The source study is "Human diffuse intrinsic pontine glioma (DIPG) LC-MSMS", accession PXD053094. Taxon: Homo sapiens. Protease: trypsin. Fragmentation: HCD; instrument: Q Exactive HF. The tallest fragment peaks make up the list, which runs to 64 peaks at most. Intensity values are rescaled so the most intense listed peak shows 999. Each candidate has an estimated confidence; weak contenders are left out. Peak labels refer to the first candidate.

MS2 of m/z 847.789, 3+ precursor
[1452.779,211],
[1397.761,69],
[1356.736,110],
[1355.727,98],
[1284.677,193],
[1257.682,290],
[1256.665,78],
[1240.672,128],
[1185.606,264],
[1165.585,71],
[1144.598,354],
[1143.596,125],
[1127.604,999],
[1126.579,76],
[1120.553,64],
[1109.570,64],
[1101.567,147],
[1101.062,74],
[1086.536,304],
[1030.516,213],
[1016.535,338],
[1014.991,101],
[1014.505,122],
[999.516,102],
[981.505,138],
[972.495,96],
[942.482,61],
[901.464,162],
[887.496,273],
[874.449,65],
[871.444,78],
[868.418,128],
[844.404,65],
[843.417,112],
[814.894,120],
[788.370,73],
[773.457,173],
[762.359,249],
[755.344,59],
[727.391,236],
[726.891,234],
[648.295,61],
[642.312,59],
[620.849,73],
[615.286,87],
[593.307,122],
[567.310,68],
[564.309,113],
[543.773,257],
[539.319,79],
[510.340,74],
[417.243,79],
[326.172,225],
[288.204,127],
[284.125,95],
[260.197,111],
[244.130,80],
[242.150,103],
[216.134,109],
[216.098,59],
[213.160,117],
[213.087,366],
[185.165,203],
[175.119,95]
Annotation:
1144.598	y10
1016.535	y9
1086.536	b9
1257.682	y11
887.496	y8
1185.606	b10
543.773	b9^2+
762.359	b6
185.165	int. VI-CO
1284.677	b11
773.457	y7
288.204	y2
593.307	b10^2+
213.160	int. VI
216.134	a2
242.150	int. IQ
999.516	y9-NH3
972.495	b8
175.119	y1
615.286	b5
244.130	b2
417.243	y3
1126.579	y10-H2O
1397.761	b12
Interpretation: (+57.02)-SVYAHFPINVVIQENGSLVEIR
Match probability: 50%